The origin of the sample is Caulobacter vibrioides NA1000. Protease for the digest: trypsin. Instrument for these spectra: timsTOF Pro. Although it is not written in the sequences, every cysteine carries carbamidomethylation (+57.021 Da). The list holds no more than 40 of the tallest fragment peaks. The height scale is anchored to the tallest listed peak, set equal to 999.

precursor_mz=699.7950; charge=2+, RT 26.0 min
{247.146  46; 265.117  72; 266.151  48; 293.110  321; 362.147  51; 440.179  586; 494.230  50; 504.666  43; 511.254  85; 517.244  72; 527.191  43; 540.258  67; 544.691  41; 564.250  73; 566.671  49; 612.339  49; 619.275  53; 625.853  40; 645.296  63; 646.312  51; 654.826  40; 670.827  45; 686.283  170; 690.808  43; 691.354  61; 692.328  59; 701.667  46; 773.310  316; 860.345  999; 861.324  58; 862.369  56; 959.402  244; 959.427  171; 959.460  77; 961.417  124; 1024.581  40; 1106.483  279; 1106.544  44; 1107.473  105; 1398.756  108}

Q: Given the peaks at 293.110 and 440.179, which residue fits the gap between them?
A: The match is phenylalanine (F): gap 147.069, residue mass 147.068.

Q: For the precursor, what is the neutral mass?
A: Evaluating 2 × (m/z − 1.00728) gives 1397.575 Da.

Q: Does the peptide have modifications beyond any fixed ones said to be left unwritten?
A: No reportable modification.

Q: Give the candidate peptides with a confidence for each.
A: YEFVSSTDCYK
Estimated confidence: secure, 99%

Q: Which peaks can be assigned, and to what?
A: a2 = 265.12 | b2 = 293.11 | b3 = 440.18 | y5 = 686.28 | y6 = 773.31 | y7 = 860.35 | y8 = 959.40 | y9 = 1106.48

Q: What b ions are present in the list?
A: b2 and b3.

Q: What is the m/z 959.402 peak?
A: m/z: 959.402 | Ion: y8 | Description: the last 8 residues (VSSTDCYK), charge 1+

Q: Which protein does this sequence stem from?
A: Lysine--tRNA ligase (lysS, B8GXH3), residues 169 to 179.

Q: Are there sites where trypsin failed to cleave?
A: No.